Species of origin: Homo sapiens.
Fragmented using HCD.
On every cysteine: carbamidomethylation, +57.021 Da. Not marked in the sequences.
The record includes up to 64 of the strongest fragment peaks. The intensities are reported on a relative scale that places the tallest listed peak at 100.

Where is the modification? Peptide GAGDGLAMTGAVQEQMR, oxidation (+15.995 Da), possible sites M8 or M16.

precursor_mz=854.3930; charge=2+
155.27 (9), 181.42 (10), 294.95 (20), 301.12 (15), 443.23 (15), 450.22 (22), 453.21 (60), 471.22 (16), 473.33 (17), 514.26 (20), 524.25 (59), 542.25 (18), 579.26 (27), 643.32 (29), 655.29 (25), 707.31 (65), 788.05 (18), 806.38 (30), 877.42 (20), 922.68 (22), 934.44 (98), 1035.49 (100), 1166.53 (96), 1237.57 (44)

For y5 at 707.31, y8 at 934.44 and y9 at 1035.49, M16 gives a match and placement on M8 gives none. Modification site M16, peptide GAGDGLAMTGAVQEQM[Oxidation]R.

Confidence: confident
Matched peaks:
  450.22 y3
  579.26 y4
  707.31 y5
  806.38 y6
  877.42 y7
  934.44 y8
  1035.49 y9
  1166.53 y10
  1237.57 y11
  301.12 b4
  471.22 b6
  542.25 b7
  453.21 b6-H2O
  524.25 b7-H2O
  655.29 b8-H2O
  514.26 a7